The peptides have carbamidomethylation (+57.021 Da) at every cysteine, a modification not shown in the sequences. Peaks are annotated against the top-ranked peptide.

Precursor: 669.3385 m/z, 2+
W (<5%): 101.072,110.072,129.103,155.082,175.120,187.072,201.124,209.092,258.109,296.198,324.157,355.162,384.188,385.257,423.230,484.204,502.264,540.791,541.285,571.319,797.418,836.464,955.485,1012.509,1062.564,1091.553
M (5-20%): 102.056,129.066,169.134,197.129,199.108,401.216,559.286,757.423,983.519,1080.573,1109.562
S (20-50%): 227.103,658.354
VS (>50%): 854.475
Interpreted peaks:
175.120: y1 +R
401.216: y3 +PE
502.264: y4 +T
559.286: y5 +G
658.354: y6 +V
757.423: y7 +V
854.475: y8 +P
983.519: y9 +E
1080.573: y10 +P
540.791: y10^2
129.066: b2 +AG
258.109: b3 +E
355.162: b4 +P
484.204: b5 +E
384.188: y3-17
836.464: y8-18
1062.564: y10-18
101.072: a2
169.134: internal PV-28
187.072: internal GE
197.129: internal PV
199.108: internal TP
209.092: internal EP-18
227.103: internal EP
296.198: internal PVV
324.157: internal PEP
102.056: immonium E
Plausible peptides: {"AGEPEPVVGTPER": "firm"}
PTMs: none | Formula: C57H92N16O21 | Calculated monoisotopic mass: 1336.6623 Da | Mass error: +0.1 ppm | Share of listed intensity explained: 86% | Backbone bonds with an ion: 10 of 12 | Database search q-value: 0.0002 | Species: Streptomyces rimosus | Neutral mass: 1336.662 Da | Residues whose order the peaks leave open: A1-G2, P11-E12

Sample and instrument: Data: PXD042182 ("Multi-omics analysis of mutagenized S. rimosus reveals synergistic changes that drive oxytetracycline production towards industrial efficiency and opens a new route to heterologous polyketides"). Derived from Streptomyces rimosus subsp. rimosus. Enzyme used for proteolysis: trypsin. Spectrometer: Q Exactive HF. Fragment peaks have been charge-reduced to 1+ wherever their charge could be determined.